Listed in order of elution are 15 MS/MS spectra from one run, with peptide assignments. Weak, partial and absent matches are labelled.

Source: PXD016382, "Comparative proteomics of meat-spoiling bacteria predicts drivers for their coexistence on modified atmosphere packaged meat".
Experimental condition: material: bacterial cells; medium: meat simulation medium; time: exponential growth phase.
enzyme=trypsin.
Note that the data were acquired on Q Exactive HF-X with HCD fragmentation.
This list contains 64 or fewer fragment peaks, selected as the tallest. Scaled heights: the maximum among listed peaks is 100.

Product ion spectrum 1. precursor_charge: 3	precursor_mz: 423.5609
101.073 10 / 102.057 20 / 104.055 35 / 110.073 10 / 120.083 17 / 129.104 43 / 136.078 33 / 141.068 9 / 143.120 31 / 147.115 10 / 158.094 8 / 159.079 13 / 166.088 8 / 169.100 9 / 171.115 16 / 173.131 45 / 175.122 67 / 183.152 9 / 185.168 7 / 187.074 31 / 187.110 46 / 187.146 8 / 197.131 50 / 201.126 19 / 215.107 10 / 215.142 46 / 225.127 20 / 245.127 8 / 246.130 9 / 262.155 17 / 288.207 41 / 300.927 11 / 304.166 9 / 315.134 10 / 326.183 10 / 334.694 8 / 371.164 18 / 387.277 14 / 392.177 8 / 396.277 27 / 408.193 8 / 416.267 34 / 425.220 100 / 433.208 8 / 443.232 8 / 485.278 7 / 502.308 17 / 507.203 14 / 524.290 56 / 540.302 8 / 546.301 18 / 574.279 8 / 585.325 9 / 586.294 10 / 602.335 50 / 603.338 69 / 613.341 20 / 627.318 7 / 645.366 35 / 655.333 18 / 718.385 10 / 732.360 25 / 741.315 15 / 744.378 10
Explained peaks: y1+ +R at 175.12; y2+ +S at 262.16; y3+ +Y at 425.22; y4+ +V at 524.29; y5+ +M at 655.33; b2+ +GI at 171.12; b5+ +KGE at 485.28; b6+ +Q at 613.34; b7+ +M at 744.38; y1-NH3+ at 158.09; y2-NH3+ at 245.13; y3-NH3+ at 408.19; a2+ at 143.12; internal-GEQ at 315.13; internal-KGEQ at 443.23; imm. Q at 101.07; imm. E at 102.06; imm. M at 104.06; imm. Y at 136.08
Best hit: GIKGEQMVYSR selected as M+1
Confidence: secure
Molecular formula: C54H90N16O17S
Monoisotopic mass: 1266.6391 Da
Bonds covered: 7 of 10
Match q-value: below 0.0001
Order not fixed by the main ion series: G1-I2, K3-E5

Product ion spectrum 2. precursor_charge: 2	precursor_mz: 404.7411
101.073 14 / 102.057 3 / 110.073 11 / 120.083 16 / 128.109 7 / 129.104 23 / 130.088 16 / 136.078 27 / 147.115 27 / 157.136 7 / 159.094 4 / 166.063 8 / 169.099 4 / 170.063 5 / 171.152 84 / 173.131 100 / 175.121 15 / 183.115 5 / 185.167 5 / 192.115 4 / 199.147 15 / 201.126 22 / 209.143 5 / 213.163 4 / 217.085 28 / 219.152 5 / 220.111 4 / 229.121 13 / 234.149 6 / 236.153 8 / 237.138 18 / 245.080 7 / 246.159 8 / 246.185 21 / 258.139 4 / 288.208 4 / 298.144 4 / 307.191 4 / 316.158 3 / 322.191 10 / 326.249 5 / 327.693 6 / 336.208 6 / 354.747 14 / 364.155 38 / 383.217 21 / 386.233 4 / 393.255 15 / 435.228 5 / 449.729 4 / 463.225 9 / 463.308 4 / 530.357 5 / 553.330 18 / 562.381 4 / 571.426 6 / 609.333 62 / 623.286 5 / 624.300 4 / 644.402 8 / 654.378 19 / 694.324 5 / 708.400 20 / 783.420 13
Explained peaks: y1+ +K at 147.12; y2+ +V at 246.19; y3+ +F at 393.26; y5+ +SE at 609.33; y6+ +V at 708.40; b2+ +VV at 199.15; y1-H2O+ at 129.10; y1-NH3+ at 130.09; a2+ at 171.15; internal-SEF at 364.16; internal-VSEF at 463.23; imm. E at 102.06; imm. F at 120.08
Best hit: VVSEFVK selected as M+1
Confidence: secure
Molecular formula: C38H62N8O11
Monoisotopic mass: 806.4538 Da
Bonds covered: 5 of 6
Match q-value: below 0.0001
Order not fixed by the main ion series: S3-E4

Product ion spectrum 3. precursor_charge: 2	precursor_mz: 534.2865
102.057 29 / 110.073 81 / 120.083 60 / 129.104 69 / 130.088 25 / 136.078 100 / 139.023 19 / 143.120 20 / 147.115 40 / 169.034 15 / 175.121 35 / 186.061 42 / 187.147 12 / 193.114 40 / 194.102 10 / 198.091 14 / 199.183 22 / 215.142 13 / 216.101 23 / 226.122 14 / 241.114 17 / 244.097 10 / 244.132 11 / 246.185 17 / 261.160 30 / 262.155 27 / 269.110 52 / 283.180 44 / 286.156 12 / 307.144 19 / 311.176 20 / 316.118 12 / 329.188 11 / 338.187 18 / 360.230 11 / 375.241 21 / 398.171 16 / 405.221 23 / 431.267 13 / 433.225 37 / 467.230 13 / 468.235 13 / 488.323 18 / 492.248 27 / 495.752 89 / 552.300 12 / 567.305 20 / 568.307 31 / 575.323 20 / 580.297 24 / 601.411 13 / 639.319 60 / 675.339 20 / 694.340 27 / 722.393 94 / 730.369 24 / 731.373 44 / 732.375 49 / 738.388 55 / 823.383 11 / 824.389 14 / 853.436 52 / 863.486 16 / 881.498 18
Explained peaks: y1+ +K at 147.12; y5+ at 492.25; y6+ +F at 639.32; y7+ +V at 738.39; b3+ +GGT at 216.10; b4+ +I at 329.19; b6+ +VF at 575.32; y1-H2O+ at 129.10; y1-NH3+ at 130.09; b3-H2O+ at 198.09; b4-H2O+ at 311.18; imm. F at 120.08
Best hit: GGTIVFSSNGK selected as M+1
Confidence: secure
Molecular formula: C46H75N13O16
Monoisotopic mass: 1065.5455 Da
Bonds covered: 5 of 10
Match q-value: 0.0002
Protein: MBL fold metallo-hydrolase (CNY62_11615, A0A1D2LHJ4)
Order not fixed by the main ion series: G1-T3, S7-G10

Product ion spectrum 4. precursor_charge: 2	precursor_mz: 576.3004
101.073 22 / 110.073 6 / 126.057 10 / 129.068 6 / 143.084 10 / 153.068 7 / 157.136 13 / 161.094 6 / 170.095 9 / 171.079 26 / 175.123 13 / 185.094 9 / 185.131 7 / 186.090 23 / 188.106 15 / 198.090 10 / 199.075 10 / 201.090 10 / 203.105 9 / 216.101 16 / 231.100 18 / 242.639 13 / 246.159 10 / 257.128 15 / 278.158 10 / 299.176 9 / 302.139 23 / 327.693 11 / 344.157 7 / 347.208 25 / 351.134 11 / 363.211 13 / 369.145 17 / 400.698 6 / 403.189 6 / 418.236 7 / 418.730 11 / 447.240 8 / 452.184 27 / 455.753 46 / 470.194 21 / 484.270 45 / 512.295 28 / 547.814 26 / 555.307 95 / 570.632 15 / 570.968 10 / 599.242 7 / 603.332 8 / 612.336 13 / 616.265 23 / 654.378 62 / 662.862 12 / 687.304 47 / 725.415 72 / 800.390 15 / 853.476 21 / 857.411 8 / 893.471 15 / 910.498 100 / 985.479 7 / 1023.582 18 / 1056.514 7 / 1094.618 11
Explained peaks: no assignments
Best hit: unknown

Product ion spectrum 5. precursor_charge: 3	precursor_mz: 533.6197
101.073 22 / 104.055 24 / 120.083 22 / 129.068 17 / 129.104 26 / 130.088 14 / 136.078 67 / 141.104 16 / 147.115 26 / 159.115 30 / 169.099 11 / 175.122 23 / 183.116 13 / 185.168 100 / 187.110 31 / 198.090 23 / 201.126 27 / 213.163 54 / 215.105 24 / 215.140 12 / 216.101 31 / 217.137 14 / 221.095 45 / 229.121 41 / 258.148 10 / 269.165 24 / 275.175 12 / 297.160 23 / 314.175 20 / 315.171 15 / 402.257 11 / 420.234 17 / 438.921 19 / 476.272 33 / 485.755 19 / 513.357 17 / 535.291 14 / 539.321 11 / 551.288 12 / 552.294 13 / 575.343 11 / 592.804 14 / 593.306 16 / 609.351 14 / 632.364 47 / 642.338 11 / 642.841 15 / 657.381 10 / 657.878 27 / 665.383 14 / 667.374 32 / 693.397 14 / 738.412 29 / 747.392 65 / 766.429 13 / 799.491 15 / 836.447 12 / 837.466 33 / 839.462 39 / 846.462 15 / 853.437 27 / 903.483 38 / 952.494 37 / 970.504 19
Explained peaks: y1+ +R at 175.12; y4+ +GVA at 402.26; y7+ +GAH at 667.37; y8+ +A at 738.41; y9+ +T at 839.46; y9++ at 420.23; y10+ +M at 970.50; y10++ at 485.76; y11++ +V at 535.29; y12++ +D at 592.80; y13++ +V at 642.34; b2+ +GA at 129.07; b3+ +S at 216.10; b4+ +V at 315.17; y10-H2O+ at 952.49; b3-H2O+ at 198.09; b4-H2O+ at 297.16; a2+ at 101.07; internal-ASV at 258.15; internal-VVD at 314.18; imm. M at 104.06; y12++ isotope at 593.31; y13++ isotope at 642.84
Best hit: GASVVDVMTAGAHGVAR selected as M+1
Confidence: secure
Molecular formula: C66H112N22O22S
Monoisotopic mass: 1596.8042 Da
Bonds covered: 11 of 16
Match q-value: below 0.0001
Order not fixed by the main ion series: G1-A2, G11-H13, G14-A16

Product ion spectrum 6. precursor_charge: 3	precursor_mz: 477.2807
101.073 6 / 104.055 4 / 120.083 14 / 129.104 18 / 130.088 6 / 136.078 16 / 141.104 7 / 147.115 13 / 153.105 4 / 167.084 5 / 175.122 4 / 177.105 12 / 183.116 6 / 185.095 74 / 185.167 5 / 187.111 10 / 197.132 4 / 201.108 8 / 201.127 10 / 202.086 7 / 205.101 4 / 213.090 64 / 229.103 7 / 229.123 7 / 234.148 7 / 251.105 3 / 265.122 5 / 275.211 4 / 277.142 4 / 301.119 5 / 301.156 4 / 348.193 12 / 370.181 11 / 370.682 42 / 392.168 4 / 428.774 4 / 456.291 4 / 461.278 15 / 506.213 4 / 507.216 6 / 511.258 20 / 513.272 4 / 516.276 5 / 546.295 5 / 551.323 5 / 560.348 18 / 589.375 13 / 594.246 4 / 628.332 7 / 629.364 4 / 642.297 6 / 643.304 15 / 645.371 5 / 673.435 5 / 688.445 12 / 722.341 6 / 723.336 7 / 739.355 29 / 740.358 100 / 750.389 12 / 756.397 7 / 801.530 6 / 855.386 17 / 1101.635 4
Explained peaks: y1+ +K at 147.12; y2+ +K at 275.21; y5+ +SNL at 589.38; y6+ +V at 688.45; y7+ +L at 801.53; y10+ +GDQ at 1101.64; y10++ at 551.32; b2+ +LD at 229.12; y1-H2O+ at 129.10; y1-NH3+ at 130.09; y8-H2O++ at 456.29; a2+ at 201.13; imm. Q at 101.07
Best hit: LDVGDQLVSNLKK selected as M+1
Confidence: probable
Molecular formula: C62H109N17O21
Monoisotopic mass: 1427.7984 Da
Bonds covered: 7 of 12
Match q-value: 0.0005
Order not fixed by the main ion series: L1-D2, G4-Q6, S9-L11

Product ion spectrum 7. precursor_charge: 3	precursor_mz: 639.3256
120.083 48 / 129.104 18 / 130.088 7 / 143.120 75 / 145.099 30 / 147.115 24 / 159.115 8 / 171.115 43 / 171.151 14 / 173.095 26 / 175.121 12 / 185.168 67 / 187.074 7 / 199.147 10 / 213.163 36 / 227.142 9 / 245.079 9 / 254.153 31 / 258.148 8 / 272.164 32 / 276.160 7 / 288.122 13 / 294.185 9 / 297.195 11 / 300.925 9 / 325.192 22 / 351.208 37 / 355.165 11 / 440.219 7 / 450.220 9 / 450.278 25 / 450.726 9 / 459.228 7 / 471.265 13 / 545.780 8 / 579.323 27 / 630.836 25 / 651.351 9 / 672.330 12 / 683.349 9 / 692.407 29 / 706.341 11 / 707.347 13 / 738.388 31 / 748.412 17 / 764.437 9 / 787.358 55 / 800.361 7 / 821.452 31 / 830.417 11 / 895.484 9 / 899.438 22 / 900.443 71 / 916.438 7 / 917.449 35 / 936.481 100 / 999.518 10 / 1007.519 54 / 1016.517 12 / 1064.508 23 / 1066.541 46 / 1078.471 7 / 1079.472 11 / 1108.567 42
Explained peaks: y1+ +K at 147.12; y2+ +E at 276.16; y6+ at 672.33; y7+ +D at 787.36; y8+ +L at 900.44; y8++ at 450.73; y9+ +V at 999.52; b5+ at 471.27; b7+ +PD at 683.35; b8+ +F at 830.42; b9+ +S at 917.45; b9++ at 459.23; b10+ +V at 1016.52; y1-NH3+ at 130.09; y2-H2O+ at 258.15; b9-H2O+ at 899.44; b9-H2O++ at 450.22; a2+ at 129.10; internal-KAP at 297.20; imm. F at 120.08
Best hit: VGDKAPDFSVLDN[-17.0265]GLEEK
Confidence: favoured

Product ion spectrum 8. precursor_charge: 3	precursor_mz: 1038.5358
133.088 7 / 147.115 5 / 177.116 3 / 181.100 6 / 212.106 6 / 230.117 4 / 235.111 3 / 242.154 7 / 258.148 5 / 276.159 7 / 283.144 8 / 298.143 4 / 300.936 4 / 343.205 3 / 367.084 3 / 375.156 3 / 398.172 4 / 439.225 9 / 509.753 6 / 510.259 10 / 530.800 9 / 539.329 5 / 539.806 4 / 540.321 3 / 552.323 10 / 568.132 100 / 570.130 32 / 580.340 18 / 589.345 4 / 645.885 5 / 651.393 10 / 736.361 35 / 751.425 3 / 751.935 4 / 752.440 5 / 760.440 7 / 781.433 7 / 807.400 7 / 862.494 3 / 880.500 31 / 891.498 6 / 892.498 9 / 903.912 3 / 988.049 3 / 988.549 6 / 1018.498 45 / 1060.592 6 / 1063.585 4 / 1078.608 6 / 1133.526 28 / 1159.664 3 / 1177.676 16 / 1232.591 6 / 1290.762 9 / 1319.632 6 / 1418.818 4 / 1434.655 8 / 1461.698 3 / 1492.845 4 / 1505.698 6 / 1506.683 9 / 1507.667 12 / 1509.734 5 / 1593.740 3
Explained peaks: y1+ +K at 147.12; y2+ +E at 276.16; y3+ +Y at 439.23; y4+ +A at 510.26; y6+ +PE at 736.36; y7+ +A at 807.40; y9+ +PN at 1018.50; y9++ at 509.75; y10+ +D at 1133.53; y11+ +V at 1232.59; y12+ +S at 1319.63; y13+ +D at 1434.66; y14+ +A at 1505.70; b6+ at 552.32; b7+ +V at 651.39; b8+ +T at 752.44; b9+ +Q at 880.50; b11+ +PT at 1078.61; b12+ +V at 1177.68; b13+ +L at 1290.76; b14+ +Q at 1418.82; y2-H2O+ at 258.15; b9-H2O+ at 862.49; b11-H2O+ at 1060.59; b12-H2O+ at 1159.66; internal-PN at 212.11; internal-TQ at 230.12; internal-AY at 235.11; internal-LQ at 242.15; internal-PGQ at 283.14; internal-APE at 298.14; internal-LQT at 343.21; internal-TSAD at 375.16; internal-DPNA at 398.17; internal-PTVLQ at 539.33
Best hit: VPGQGLVTQPTVLQTSADSVDPNAPEAYEK selected as M+2
Confidence: secure
Molecular formula: C135H215N35O49
Monoisotopic mass: 3110.5408 Da
Bonds covered: 20 of 29
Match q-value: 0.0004
Protein: Glucose-6-phosphate 1-dehydrogenase (zwf, A0A1D2LZM3)
Order not fixed by the main ion series: V1-L6, P10-T11, T15-S16, P22-N23, P25-E26

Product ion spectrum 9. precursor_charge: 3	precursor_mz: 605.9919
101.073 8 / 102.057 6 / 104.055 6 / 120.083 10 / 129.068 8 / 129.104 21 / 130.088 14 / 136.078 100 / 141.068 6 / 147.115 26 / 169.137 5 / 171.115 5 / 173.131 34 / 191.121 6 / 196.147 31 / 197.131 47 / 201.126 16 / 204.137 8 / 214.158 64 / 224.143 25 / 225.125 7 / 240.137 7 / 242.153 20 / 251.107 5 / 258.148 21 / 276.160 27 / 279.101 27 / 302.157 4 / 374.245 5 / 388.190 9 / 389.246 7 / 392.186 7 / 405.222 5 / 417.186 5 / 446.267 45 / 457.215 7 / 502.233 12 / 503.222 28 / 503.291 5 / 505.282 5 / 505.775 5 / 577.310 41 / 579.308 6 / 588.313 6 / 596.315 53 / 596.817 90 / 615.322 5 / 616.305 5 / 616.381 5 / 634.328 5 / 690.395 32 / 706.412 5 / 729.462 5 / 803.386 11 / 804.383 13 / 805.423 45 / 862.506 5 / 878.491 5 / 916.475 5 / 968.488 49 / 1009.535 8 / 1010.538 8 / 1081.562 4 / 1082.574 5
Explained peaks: y1+ +K at 147.12; y2+ +E at 276.16; y3+ +I at 389.25; y4+ +G at 446.27; y5+ +M at 577.31; y6+ +L at 690.40; y7+ +D at 805.42; y8+ +Y at 968.49; b8+ at 1009.54; y1-H2O+ at 129.10; y1-NH3+ at 130.09; y2-H2O+ at 258.15; y10-H2O++ at 596.32; internal-GI at 171.12; internal-QL-CO at 214.16; internal-QL at 242.15; internal-YD-CO at 251.11; internal-YD at 279.10; internal-LMG at 302.16; internal-LYD at 392.19; internal-DLMG at 417.19; imm. Q at 101.07; imm. E at 102.06; imm. M at 104.06; imm. Y at 136.08; y10-H2O++ isotope at 596.82; b8+ isotope at 1010.54
Best hit: SM[+15.9949]KNKQLYDLMGIEK selected as M+2
Confidence: secure
Molecular formula: C78H132N20O25S2
Monoisotopic mass: 1812.9114 Da
Bonds covered: 8 of 14
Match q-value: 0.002
Protein: Magnesium transporter (BTBSAS_30075, A0A1D2K7D8)
Order not fixed by the main ion series: S1-L7

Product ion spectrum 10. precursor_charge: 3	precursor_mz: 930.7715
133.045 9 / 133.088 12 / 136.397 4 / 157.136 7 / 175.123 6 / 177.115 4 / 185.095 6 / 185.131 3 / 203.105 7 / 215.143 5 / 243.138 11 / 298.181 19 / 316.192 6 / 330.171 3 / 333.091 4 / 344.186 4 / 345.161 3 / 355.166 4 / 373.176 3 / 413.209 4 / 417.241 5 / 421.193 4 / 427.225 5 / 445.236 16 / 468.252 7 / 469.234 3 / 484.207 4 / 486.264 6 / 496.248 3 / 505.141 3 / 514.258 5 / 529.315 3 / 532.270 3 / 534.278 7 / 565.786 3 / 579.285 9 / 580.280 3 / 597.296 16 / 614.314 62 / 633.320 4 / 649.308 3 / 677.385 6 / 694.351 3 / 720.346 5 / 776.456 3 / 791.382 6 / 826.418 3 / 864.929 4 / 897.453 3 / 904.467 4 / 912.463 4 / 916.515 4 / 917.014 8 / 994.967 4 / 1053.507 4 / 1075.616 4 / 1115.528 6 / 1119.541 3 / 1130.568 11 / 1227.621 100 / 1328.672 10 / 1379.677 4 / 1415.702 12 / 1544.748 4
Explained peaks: y7+ at 826.42; y8+ +A at 897.45; y10+ +SM at 1115.53; y17++ at 864.93; y19++ +ME at 994.97; b2+ +AL at 185.13; b3+ +C[+57.0215] at 345.16; y4-NH3+ at 486.26; y5-H2O+ at 614.31; a2+ at 157.14; internal-C[+57.0215]GD at 333.09; internal-EGVS at 373.18; imm. C(cam) at 133.05
Best hit: ALC[+57.0215]GDGDLMEGVSAEAVSMAGHEQLDK
Confidence: probable
Molecular formula: C113H184N32O44S3
Monoisotopic mass: 2789.2306 Da
Error: +22.2 ppm
Bonds covered: 7 of 26
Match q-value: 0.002
Protein: Transketolase (tkt, A0A1D2K664)
Termini: one end was not made by the enzyme
Order not fixed by the main ion series: A1-L2, G4-L8, M9-E10, G11-V17, S18-M19, G21-K27

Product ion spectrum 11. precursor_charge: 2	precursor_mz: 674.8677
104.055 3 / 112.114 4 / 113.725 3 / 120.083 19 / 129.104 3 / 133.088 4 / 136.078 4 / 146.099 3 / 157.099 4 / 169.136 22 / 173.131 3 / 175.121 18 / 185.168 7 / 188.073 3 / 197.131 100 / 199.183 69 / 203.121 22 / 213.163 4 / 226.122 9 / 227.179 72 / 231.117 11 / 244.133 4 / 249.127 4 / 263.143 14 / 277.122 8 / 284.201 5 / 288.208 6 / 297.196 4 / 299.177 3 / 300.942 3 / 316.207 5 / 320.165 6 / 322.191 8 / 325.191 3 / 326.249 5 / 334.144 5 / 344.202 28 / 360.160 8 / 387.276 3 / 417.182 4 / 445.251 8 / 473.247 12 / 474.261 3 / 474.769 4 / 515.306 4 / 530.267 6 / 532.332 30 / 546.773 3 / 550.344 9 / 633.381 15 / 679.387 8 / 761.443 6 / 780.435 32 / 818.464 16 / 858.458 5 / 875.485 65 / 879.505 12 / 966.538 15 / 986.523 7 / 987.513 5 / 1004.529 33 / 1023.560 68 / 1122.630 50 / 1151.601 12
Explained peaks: no assignments
Best hit: unidentified

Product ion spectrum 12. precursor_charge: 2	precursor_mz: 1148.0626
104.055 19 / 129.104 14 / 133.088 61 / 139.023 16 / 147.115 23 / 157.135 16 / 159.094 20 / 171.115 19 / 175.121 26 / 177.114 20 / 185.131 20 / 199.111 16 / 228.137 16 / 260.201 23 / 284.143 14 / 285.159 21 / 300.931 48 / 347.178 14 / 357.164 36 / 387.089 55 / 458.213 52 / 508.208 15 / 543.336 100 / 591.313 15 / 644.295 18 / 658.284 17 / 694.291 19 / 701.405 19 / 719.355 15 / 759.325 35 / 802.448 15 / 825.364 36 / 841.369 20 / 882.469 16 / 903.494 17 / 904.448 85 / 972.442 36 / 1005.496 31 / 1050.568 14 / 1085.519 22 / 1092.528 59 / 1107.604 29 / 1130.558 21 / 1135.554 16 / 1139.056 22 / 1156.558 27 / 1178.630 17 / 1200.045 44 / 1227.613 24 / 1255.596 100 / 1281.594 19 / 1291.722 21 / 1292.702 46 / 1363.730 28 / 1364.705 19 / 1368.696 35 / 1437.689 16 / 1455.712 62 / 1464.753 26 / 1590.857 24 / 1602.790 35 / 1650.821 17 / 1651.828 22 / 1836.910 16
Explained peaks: y1+ +K at 147.12; y2+ +L at 260.20; y4+ +PW at 543.34; y6+ +GT at 701.41; y7+ +T at 802.45; y8+ +T at 903.49; y9+ +F at 1050.57; y10+ +G at 1107.60; y11+ +A at 1178.63; y12+ +N at 1292.70; y13+ +A at 1363.73; y14+ +T at 1464.75; y16+ +DA at 1650.82; y17+ +W at 1836.91; b2+ +TP at 199.11; b4+ +MQ at 458.21; b5+ +W at 644.30; b6+ +D at 759.33; y1-H2O+ at 129.10; a2+ at 171.12; precursor-NH3++ at 1139.06; internal-PMQ at 357.16; imm. M at 104.06; imm. W at 159.09; y16+ isotope at 1651.83
Best hit: TPMQWDATANAGFTTGTPWLK selected as M+1
Confidence: secure
Molecular formula: C104H152N26O31S
Monoisotopic mass: 2293.0838 Da
Bonds covered: 16 of 20
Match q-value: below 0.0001
Order not fixed by the main ion series: T1-P2, M3-Q4, G16-T17, P18-W19

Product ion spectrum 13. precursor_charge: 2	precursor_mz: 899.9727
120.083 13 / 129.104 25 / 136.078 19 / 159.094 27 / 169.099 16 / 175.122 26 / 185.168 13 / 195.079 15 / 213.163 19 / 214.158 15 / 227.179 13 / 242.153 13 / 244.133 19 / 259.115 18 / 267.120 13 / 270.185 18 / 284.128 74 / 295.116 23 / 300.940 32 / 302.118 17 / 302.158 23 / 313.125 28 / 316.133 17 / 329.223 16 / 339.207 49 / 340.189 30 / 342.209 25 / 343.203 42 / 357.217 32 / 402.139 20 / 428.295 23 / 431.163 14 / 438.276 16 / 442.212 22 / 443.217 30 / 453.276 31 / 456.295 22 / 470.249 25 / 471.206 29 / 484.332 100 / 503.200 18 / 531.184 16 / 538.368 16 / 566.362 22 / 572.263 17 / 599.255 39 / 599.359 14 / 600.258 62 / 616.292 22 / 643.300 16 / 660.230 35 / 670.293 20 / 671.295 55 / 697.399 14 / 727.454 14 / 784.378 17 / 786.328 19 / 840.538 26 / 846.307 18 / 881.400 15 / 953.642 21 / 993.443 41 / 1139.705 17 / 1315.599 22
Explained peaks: y1+ +R at 175.12; y4+ +PIV at 484.33; y5+ +D at 599.36; y6+ +K at 727.45; y7+ +L at 840.54; y8+ +L at 953.64; y9+ +W at 1139.71; b3+ +[+26.0157]-EMD at 402.14; b4+ +E at 531.18; b5+ +E at 660.23; b6+ +W at 846.31; b10+ at 1315.60; a2+ at 259.12; internal-LKD at 357.22; imm. W at 159.09
Best hit: [+26.0157]-EMDEEWLLKDPIVR
Confidence: probable
Monoisotopic mass: 1797.8971 Da
Error: +18.7 ppm
Bonds covered: 9 of 13
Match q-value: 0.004
Protein: Pyruvate dehydrogenase E1 component subunit alpha (pdhA, A0A1D2LH44)
Order not fixed by the main ion series: E1-D3, P11-V13

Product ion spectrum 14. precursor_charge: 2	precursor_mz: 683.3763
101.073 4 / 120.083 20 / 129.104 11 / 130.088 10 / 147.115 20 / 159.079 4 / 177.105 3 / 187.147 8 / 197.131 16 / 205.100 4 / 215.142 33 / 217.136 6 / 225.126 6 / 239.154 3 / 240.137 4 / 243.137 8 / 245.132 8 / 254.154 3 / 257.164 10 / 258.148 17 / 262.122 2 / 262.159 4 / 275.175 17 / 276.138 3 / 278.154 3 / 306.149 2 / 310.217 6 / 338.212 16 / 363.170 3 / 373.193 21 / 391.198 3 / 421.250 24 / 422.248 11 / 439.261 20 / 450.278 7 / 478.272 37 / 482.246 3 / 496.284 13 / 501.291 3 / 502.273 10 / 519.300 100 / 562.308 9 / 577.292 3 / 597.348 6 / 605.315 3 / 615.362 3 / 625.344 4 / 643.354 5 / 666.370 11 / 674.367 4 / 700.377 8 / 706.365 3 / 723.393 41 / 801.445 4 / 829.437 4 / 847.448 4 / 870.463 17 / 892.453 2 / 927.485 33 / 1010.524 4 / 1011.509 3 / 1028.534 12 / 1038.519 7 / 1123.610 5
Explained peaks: no assignments
Best hit: not identified

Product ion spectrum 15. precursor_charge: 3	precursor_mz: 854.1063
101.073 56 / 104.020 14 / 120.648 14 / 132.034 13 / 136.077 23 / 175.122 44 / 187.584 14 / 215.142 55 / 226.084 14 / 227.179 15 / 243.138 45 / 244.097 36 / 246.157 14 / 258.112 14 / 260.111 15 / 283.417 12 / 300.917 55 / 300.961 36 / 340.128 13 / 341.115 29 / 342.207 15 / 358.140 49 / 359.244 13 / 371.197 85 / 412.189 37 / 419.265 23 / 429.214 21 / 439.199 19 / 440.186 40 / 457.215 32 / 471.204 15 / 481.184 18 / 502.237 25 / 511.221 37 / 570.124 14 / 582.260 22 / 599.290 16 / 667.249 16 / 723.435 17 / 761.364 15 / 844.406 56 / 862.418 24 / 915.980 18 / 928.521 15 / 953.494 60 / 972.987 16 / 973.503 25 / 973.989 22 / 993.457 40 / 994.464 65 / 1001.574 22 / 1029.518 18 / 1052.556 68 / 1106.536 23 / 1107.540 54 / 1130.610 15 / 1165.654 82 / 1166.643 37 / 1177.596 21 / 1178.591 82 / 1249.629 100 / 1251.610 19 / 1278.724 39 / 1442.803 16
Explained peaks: y1+ +R at 175.12; y2+ +A at 246.16; y3+ +L at 359.24; y6+ +LNH at 723.44; y8+ +DD at 953.49; y9+ +V at 1052.56; y10+ +I at 1165.65; y11+ +I at 1278.72; y17++ at 972.99; y18++ +I at 1029.52; b2+ +IE at 243.14; b3+ +Q at 371.20; b4+ +M at 502.24; y3-NH3+ at 342.21; a2+ at 215.14; imm. Q at 101.07; imm. Y at 136.08
Best hit: IEQMIDAMDAYIIVDDLNHLAR selected as M+1
Confidence: secure
Molecular formula: C111H179N29O36S2
Monoisotopic mass: 2558.2509 Da
Bonds covered: 12 of 21
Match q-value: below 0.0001
Order not fixed by the main ion series: I1-E2, D6-Y11, L17-H19